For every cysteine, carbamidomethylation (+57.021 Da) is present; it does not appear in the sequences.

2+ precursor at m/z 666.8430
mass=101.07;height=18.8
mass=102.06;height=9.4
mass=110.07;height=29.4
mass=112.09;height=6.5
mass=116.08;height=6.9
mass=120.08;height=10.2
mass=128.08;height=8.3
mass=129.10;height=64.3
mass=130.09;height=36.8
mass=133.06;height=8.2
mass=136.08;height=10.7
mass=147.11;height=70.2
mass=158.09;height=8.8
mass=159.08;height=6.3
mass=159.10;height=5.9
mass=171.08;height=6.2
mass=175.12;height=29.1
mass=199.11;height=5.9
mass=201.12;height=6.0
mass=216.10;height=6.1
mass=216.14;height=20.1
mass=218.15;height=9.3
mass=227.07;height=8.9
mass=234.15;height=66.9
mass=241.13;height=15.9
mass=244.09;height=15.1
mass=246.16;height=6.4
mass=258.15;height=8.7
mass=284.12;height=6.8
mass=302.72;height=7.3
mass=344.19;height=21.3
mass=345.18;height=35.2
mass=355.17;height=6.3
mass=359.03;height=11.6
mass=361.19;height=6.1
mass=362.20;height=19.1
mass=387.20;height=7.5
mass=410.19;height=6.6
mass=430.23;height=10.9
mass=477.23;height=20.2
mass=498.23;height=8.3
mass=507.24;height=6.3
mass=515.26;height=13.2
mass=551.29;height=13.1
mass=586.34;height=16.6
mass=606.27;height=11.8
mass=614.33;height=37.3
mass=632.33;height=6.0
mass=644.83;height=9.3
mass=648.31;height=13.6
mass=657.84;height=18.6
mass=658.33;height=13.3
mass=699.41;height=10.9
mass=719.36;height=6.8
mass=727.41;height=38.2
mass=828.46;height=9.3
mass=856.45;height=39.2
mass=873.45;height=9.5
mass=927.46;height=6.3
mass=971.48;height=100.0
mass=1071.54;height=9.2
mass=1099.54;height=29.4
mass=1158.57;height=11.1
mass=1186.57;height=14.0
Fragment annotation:
147.11	y1
234.15	y2
362.20	y3
477.23	y4
606.27	y5
719.36	y6
387.20	b3
515.26	b4
614.33	b5
727.41	b6
856.45	b7
971.48	b8
1099.54	b9
1186.57	b10
129.10	y1-H2O
130.09	y1-NH3
216.14	y2-H2O
344.19	y3-H2O
345.18	y3-NH3
241.13	b2-NH3
498.23	b4-NH3
586.34	a5
699.41	a6
828.46	a7
1071.54	a9
1158.57	a10
657.84	precursor-H2O²⁺
658.33	precursor-NH3²⁺
216.10	int. QS
244.09	int. DQ
101.07	Q immonium
102.06	E immonium
112.09	R-NH3 immonium
Hits:
1) TREQVLEDQSK (99%)
Formula: C54H93N17O22
Error: +2.5 ppm
Backbone bonds with an ion: 8 of 10
Protein: Myosin-4 (unc-54, P02566)
Protein positions: 15-25
Measured neutral mass: 1331.671 Da
Order not fixed by the main ion series: T1-E3

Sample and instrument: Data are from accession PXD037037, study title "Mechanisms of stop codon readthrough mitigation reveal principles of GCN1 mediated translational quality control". The study covers Caenorhabditis elegans and Homo sapiens. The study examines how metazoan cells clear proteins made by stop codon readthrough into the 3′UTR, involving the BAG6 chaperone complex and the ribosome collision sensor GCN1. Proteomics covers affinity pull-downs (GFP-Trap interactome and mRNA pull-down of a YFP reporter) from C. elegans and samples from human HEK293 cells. The digesting enzyme was trypsin. Instrument = Q Exactive HF; fragmentation = HCD.